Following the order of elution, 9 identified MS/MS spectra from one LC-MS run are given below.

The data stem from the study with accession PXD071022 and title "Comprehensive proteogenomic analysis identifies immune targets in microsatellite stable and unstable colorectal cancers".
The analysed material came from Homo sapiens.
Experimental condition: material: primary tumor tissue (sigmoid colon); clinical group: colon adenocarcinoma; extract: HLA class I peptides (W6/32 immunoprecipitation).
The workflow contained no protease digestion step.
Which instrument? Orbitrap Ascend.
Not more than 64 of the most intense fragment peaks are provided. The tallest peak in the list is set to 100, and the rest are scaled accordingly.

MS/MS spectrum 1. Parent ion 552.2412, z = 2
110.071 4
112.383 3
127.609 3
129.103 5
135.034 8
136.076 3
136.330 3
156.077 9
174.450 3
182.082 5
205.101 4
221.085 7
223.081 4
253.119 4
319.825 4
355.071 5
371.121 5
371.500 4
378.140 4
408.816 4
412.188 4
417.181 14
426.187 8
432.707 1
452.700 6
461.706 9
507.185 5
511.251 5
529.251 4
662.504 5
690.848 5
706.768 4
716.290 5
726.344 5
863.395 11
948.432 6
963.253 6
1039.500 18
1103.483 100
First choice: (pyro)-QEHERSTAY
Probability correct: 99%
Ion assignments:
110.071 4 imm(H)
112.383 3 ?
127.609 3 ?
129.103 5 ?
135.034 8 ?
136.076 3 imm(Y)
136.330 3 ?
156.077 9 ?
174.450 3 ?
182.082 5 y1
205.101 4 ?
221.085 7 ?
223.081 4 ?
253.119 4 y2
319.825 4 ?
355.071 5 ?
371.121 5 ?
371.500 4 ?
378.140 4 b3
408.816 4 ?
412.188 4 ?
417.181 14 b7-H2O++
426.187 8 b7++
432.707 1 ?
452.700 6 b8-H2O++
461.706 9 b8++
507.185 5 b4
511.251 5 ?
529.251 4 ?
662.504 5 ?
690.848 5 ?
706.768 4 ?
716.290 5 ?
726.344 5 y6
863.395 11 ?
948.432 6 ?
963.253 6 ?
1039.500 18 ?
1103.483 100 precursor

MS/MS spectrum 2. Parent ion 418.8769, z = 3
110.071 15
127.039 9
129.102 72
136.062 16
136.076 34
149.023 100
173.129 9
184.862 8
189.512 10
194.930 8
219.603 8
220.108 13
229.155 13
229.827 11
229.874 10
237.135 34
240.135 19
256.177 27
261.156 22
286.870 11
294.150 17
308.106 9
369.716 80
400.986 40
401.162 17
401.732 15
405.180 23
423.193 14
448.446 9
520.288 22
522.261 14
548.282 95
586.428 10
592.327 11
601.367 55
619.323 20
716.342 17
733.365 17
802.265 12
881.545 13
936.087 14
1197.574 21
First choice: RVYEANVEKM(ox)
Probability correct: 99%
Ion assignments:
110.071 15 ?
127.039 9 ?
129.102 72 ?
136.062 16 ?
136.076 34 imm(Y)
149.023 100 ?
173.129 9 ?
184.862 8 ?
189.512 10 ?
194.930 8 ?
219.603 8 ?
220.108 13 ?
229.155 13 ?
229.827 11 ?
229.874 10 ?
237.135 34 ?
240.135 19 ?
256.177 27 b2
261.156 22 ?
286.870 11 ?
294.150 17 y2
308.106 9 ?
369.716 80 ?
400.986 40 ?
401.162 17 ?
401.732 15 ?
405.180 23 y3-H2O
423.193 14 y3
448.446 9 ?
520.288 22 a4
522.261 14 y4
548.282 95 b4
586.428 10 ?
592.327 11 ?
601.367 55 ?
619.323 20 b5
716.342 17 b6-NH3
733.365 17 b6
802.265 12 ?
881.545 13 ?
936.087 14 ?
1197.574 21 ?

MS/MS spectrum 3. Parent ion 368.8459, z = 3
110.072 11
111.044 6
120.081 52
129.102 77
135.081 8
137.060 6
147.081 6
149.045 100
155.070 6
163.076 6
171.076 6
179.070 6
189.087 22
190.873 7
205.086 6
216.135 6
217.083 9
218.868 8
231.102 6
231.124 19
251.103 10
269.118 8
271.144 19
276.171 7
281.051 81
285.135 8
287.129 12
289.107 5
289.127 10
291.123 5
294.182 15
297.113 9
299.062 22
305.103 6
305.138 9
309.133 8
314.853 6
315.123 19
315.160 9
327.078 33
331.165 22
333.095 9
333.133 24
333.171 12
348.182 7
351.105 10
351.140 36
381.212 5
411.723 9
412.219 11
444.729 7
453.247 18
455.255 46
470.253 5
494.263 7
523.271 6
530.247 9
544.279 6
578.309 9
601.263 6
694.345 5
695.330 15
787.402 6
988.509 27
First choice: SETDKYSKF
Probability correct: 90%
Ion assignments:
110.072 11 ?
111.044 6 ?
120.081 52 imm(F)
129.102 77 ?
135.081 8 ?
137.060 6 ?
147.081 6 ?
149.045 100 ?
155.070 6 ?
163.076 6 ?
171.076 6 ?
179.070 6 ?
189.087 22 a2
190.873 7 ?
205.086 6 ?
216.135 6 ?
217.083 9 b2
218.868 8 ?
231.102 6 ?
231.124 19 ?
251.103 10 ?
269.118 8 ?
271.144 19 ?
276.171 7 y2-H2O
281.051 81 ?
285.135 8 ?
287.129 12 ?
289.107 5 ?
289.127 10 ?
291.123 5 ?
294.182 15 y2
297.113 9 ?
299.062 22 ?
305.103 6 ?
305.138 9 ?
309.133 8 ?
314.853 6 ?
315.123 19 ?
315.160 9 ?
327.078 33 ?
331.165 22 ?
333.095 9 ?
333.133 24 ?
333.171 12 ?
348.182 7 ?
351.105 10 ?
351.140 36 ?
381.212 5 y3
411.723 9 ?
412.219 11 ?
444.729 7 y7++
453.247 18 ?
455.255 46 ?
470.253 5 ?
494.263 7 ?
523.271 6 ?
530.247 9 ?
544.279 6 y4
578.309 9 ?
601.263 6 ?
694.345 5 ?
695.330 15 ?
787.402 6 y6
988.509 27 ?

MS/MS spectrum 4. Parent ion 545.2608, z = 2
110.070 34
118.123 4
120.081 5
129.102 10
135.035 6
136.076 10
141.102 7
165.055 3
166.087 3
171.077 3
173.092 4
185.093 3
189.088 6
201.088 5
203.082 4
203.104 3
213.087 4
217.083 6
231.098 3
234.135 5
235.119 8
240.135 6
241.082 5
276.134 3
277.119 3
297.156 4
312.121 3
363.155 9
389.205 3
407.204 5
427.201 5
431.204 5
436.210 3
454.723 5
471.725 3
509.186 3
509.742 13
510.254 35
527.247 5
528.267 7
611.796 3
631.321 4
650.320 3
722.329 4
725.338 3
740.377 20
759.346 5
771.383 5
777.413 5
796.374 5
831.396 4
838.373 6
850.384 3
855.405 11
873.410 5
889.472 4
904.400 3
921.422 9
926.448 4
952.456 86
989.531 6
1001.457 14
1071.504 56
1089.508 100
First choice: APAQYQHQF
Probability correct: 99%
Ion assignments:
110.070 34 imm(H)
118.123 4 ?
120.081 5 imm(F)
129.102 10 ?
135.035 6 ?
136.076 10 imm(Y)
141.102 7 a2
165.055 3 ?
166.087 3 y1
171.077 3 ?
173.092 4 ?
185.093 3 ?
189.088 6 ?
201.088 5 ?
203.082 4 ?
203.104 3 ?
213.087 4 ?
217.083 6 ?
231.098 3 ?
234.135 5 ?
235.119 8 ?
240.135 6 b3
241.082 5 ?
276.134 3 y2-H2O
277.119 3 y2-NH3
297.156 4 ?
312.121 3 ?
363.155 9 ?
389.205 3 ?
407.204 5 ?
427.201 5 ?
431.204 5 y3
436.210 3 ?
454.723 5 ?
471.725 3 ?
509.186 3 ?
509.742 13 y8++
510.254 35 ?
527.247 5 ?
528.267 7 ?
611.796 3 ?
631.321 4 ?
650.320 3 ?
722.329 4 y5
725.338 3 ?
740.377 20 ?
759.346 5 ?
771.383 5 ?
777.413 5 ?
796.374 5 b7
831.396 4 ?
838.373 6 ?
850.384 3 y6
855.405 11 ?
873.410 5 ?
889.472 4 ?
904.400 3 y7-NH3
921.422 9 y7
926.448 4 ?
952.456 86 ?
989.531 6 ?
1001.457 14 y8-NH3
1071.504 56 ?
1089.508 100 precursor

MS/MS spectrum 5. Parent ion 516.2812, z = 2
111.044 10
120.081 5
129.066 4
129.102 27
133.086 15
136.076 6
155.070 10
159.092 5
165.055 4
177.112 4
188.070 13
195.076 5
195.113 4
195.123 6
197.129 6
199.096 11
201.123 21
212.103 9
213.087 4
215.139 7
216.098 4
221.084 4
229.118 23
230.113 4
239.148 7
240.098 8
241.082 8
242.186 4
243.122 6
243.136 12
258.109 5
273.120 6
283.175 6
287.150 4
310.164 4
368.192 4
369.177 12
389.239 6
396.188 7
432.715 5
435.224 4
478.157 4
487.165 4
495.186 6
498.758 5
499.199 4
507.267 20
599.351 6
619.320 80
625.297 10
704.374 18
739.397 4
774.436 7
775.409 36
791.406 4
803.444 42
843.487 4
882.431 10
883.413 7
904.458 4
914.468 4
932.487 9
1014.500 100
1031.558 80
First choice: VEVGDKAKW
Probability correct: 90%
Ion assignments:
111.044 10 ?
120.081 5 ?
129.066 4 ?
129.102 27 ?
133.086 15 ?
136.076 6 ?
155.070 10 ?
159.092 5 imm(W)
165.055 4 ?
177.112 4 ?
188.070 13 ?
195.076 5 ?
195.113 4 ?
195.123 6 ?
197.129 6 ?
199.096 11 ?
201.123 21 a2
212.103 9 ?
213.087 4 ?
215.139 7 ?
216.098 4 ?
221.084 4 ?
229.118 23 b2
230.113 4 ?
239.148 7 ?
240.098 8 ?
241.082 8 ?
242.186 4 ?
243.122 6 ?
243.136 12 ?
258.109 5 ?
273.120 6 ?
283.175 6 ?
287.150 4 ?
310.164 4 ?
368.192 4 ?
369.177 12 ?
389.239 6 ?
396.188 7 ?
432.715 5 ?
435.224 4 ?
478.157 4 ?
487.165 4 ?
495.186 6 ?
498.758 5 ?
499.199 4 ?
507.267 20 precursor-H2O++
599.351 6 ?
619.320 80 ?
625.297 10 ?
704.374 18 y6
739.397 4 ?
774.436 7 ?
775.409 36 ?
791.406 4 ?
803.444 42 y7
843.487 4 ?
882.431 10 ?
883.413 7 ?
904.458 4 ?
914.468 4 y8-H2O
932.487 9 y8
1014.500 100 ?
1031.558 80 precursor

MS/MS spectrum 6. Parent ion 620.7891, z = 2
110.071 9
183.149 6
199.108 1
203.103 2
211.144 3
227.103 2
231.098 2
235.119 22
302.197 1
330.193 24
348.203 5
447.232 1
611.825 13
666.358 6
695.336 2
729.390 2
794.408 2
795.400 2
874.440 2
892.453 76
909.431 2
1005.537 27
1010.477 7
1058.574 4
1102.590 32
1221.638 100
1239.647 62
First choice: TETDVEERVY
Probability correct: 90%
Ion assignments:
110.071 9 ?
183.149 6 ?
199.108 1 ?
203.103 2 a2
211.144 3 ?
227.103 2 ?
231.098 2 b2
235.119 22 ?
302.197 1 ?
330.193 24 ?
348.203 5 ?
447.232 1 ?
611.825 13 ?
666.358 6 ?
695.336 2 y5
729.390 2 ?
794.408 2 y6
795.400 2 ?
874.440 2 ?
892.453 76 ?
909.431 2 y7
1005.537 27 ?
1010.477 7 y8
1058.574 4 ?
1102.590 32 ?
1221.638 100 ?
1239.647 62 ?
Probably co-isolated: HPLPETAVRGY/2 at m/z 620.33, with 235.119 (b2); 348.203 (b3); 666.358 (y6); 795.400 (y7); 892.453 (y8); 1005.537 (y9); 1058.574 (b10); 1102.590 (y10)

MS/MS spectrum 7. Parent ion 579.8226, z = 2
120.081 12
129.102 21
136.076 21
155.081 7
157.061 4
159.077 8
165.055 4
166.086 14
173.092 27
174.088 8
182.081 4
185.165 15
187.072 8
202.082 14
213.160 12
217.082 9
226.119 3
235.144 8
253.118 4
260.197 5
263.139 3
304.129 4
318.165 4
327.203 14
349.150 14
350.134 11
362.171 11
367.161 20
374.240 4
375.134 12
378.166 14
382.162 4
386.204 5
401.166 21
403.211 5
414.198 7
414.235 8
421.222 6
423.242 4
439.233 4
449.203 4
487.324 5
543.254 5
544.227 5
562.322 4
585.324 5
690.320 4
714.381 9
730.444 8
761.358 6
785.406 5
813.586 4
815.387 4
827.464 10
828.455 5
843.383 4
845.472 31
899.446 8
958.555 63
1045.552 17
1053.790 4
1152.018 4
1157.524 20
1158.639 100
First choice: AEIDDKLNKI
Probability correct: 99%
Ion assignments:
120.081 12 ?
129.102 21 ?
136.076 21 ?
155.081 7 ?
157.061 4 ?
159.077 8 ?
165.055 4 ?
166.086 14 ?
173.092 27 a2
174.088 8 ?
182.081 4 ?
185.165 15 ?
187.072 8 ?
202.082 14 ?
213.160 12 ?
217.082 9 ?
226.119 3 ?
235.144 8 ?
253.118 4 ?
260.197 5 y2
263.139 3 ?
304.129 4 ?
318.165 4 ?
327.203 14 ?
349.150 14 ?
350.134 11 ?
362.171 11 ?
367.161 20 ?
374.240 4 y3
375.134 12 ?
378.166 14 ?
382.162 4 ?
386.204 5 ?
401.166 21 ?
403.211 5 ?
414.198 7 ?
414.235 8 y7-H2O++
421.222 6 ?
423.242 4 y7++
439.233 4 ?
449.203 4 ?
487.324 5 y4
543.254 5 ?
544.227 5 b5
562.322 4 ?
585.324 5 ?
690.320 4 ?
714.381 9 ?
730.444 8 y6
761.358 6 ?
785.406 5 b7
813.586 4 ?
815.387 4 ?
827.464 10 y7-H2O
828.455 5 y7-NH3
843.383 4 ?
845.472 31 y7
899.446 8 b8
958.555 63 y8
1045.552 17 ?
1053.790 4 ?
1152.018 4 ?
1157.524 20 ?
1158.639 100 precursor

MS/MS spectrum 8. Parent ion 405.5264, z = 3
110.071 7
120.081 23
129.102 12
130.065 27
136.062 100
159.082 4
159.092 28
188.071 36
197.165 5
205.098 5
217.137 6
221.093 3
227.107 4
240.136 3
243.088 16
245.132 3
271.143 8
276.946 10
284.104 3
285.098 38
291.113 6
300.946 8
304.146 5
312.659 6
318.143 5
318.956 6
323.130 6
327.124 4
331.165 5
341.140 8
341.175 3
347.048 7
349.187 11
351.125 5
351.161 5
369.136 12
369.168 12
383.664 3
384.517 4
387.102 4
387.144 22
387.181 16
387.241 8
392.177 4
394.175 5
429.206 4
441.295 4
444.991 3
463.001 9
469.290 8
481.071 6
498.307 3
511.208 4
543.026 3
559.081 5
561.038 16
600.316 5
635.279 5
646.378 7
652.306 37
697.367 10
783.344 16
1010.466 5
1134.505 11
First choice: KEQEHMINW
Probability correct: 90%
Ion assignments:
110.071 7 imm(H)
120.081 23 ?
129.102 12 ?
130.065 27 ?
136.062 100 ?
159.082 4 ?
159.092 28 imm(W)
188.071 36 ?
197.165 5 ?
205.098 5 y1
217.137 6 ?
221.093 3 ?
227.107 4 ?
240.136 3 b2-H2O
243.088 16 ?
245.132 3 ?
271.143 8 ?
276.946 10 ?
284.104 3 ?
285.098 38 ?
291.113 6 ?
300.946 8 ?
304.146 5 ?
312.659 6 ?
318.143 5 b5-NH3++
318.956 6 ?
323.130 6 ?
327.124 4 ?
331.165 5 ?
341.140 8 ?
341.175 3 ?
347.048 7 ?
349.187 11 ?
351.125 5 ?
351.161 5 ?
369.136 12 ?
369.168 12 ?
383.664 3 b6-NH3++
384.517 4 ?
387.102 4 ?
387.144 22 ?
387.181 16 ?
387.241 8 ?
392.177 4 b6++
394.175 5 ?
429.206 4 ?
441.295 4 ?
444.991 3 ?
463.001 9 ?
469.290 8 ?
481.071 6 ?
498.307 3 ?
511.208 4 ?
543.026 3 ?
559.081 5 ?
561.038 16 ?
600.316 5 ?
635.279 5 b5-NH3
646.378 7 ?
652.306 37 b5
697.367 10 ?
783.344 16 b6
1010.466 5 b8
1134.505 11 ?

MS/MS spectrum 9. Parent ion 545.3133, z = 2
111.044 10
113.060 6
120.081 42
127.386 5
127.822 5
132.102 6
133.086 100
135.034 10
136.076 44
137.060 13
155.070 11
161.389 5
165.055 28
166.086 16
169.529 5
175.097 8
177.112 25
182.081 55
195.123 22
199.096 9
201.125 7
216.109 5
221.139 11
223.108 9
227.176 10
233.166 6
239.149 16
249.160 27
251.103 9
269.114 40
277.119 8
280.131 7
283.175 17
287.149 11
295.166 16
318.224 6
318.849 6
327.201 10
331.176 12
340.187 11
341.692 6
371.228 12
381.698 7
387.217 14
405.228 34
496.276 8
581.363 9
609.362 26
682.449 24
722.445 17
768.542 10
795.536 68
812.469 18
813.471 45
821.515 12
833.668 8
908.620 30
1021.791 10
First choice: IPELGVLVSY
Probability correct: 99%
Ion assignments:
111.044 10 ?
113.060 6 ?
120.081 42 ?
127.386 5 ?
127.822 5 ?
132.102 6 ?
133.086 100 ?
135.034 10 ?
136.076 44 imm(Y)
137.060 13 ?
155.070 11 ?
161.389 5 ?
165.055 28 ?
166.086 16 ?
169.529 5 ?
175.097 8 ?
177.112 25 ?
182.081 55 y1
195.123 22 ?
199.096 9 ?
201.125 7 ?
216.109 5 ?
221.139 11 ?
223.108 9 ?
227.176 10 ?
233.166 6 ?
239.149 16 ?
249.160 27 ?
251.103 9 y2-H2O
269.114 40 y2
277.119 8 ?
280.131 7 ?
283.175 17 ?
287.149 11 ?
295.166 16 ?
318.224 6 ?
318.849 6 ?
327.201 10 ?
331.176 12 ?
340.187 11 b3
341.692 6 ?
371.228 12 ?
381.698 7 ?
387.217 14 ?
405.228 34 ?
496.276 8 internal-PELGV
581.363 9 a6
609.362 26 b6
682.449 24 ?
722.445 17 b7
768.542 10 ?
795.536 68 ?
812.469 18 ?
813.471 45 ?
821.515 12 b8
833.668 8 ?
908.620 30 ?
1021.791 10 ?